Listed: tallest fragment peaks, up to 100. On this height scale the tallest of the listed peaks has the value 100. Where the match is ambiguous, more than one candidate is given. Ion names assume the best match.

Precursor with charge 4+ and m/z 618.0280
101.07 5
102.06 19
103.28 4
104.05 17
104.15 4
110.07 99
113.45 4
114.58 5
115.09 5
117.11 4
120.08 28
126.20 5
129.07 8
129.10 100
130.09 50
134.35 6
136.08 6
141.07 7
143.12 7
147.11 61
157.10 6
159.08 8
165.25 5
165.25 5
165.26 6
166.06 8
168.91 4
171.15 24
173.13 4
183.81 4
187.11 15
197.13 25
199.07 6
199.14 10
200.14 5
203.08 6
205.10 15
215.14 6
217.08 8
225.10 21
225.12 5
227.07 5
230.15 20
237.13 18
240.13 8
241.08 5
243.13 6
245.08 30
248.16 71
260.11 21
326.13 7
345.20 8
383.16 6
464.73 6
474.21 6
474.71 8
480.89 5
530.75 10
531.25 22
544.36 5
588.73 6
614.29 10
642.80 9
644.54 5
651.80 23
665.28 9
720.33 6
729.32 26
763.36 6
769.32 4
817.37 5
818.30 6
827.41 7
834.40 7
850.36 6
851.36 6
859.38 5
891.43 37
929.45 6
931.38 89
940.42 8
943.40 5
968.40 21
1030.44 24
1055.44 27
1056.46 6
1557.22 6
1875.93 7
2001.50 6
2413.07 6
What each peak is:
  147.11 y_1
  248.16 y_2
  651.80 y_11++
  720.33 y_12++
  614.29 b_5
  729.32 b_6
  931.38 b_8
  1030.44 b_9
  129.10 y_1-H2O
  130.09 y_1-NH3
  230.15 y_2-H2O
  642.80 y_11-H2O++
  200.14 a_2
  199.07 int DT-H2O
  217.08 int DT
  225.10 int HS
  237.13 int VH
  110.07 Imm-H
  120.08 Imm-F
  136.08 Imm-Y
Best match: LNRDDDSDVHSPRYSFSDDTK (confidence 90%)
Molecular formula: C102H153N31O41; Calculated mass: 2468.0840 Da; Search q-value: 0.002; Protein: Sorbin and SH3 domain-containing protein 1 (Sorbs1, Q62417); Position in protein: 240-260; Taxon: Mus musculus; Observed mass: 2468.083 Da; Order taken from the database: L1-D5, S7-D8, S11-D19

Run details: Organism(s): Mus musculus. The sample: fraction: SAX fraction pH 3. The protease used was trypsin. The fragmentation method was HCD.